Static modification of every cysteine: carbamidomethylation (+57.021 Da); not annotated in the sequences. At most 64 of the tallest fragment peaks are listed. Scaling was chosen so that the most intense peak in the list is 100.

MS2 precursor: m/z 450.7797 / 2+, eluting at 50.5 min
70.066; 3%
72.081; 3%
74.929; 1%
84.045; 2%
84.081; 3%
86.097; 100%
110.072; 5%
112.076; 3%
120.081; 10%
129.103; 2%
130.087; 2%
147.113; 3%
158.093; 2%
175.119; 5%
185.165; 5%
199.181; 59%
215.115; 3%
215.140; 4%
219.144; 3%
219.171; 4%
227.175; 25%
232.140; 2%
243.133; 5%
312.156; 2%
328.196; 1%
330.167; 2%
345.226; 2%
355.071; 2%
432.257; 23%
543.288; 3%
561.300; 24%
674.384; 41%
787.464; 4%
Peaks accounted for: 175.12: y1, 232.14: y2, 345.23: y3, 432.26: y4, 561.30: y5, 674.38: y6, 787.46: y7, 227.18: b2, 158.09: y1-NH3, 215.12: y2-NH3, 328.20: y3-NH3, 543.29: y5-H2O, 199.18: a2, 215.14: internal LE-CO, 243.13: internal LE, 312.16: internal LES-H2O, 330.17: internal LES, 84.05: imm E-H2O, 86.10: imm L/I
Leading candidate: LLLESIGR (very high)
Mass error: +0.9 ppm
Bond coverage: 7 of 7
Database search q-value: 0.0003
Observed mass: 899.545 Da

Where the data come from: Sample from Drosophila melanogaster. Dissected flight muscle (30 flies per sample) processed with iST kit (trypsin); peptides separated on 25 cm C18 nanoLC column, 100 min gradient; Q Exactive HF, data-dependent top-10 acquisition, label-free. Experimental condition: material: flight muscle. Enzymatic digestion was performed using trypsin. Instrument: Q Exactive HF (fragmentation by HCD).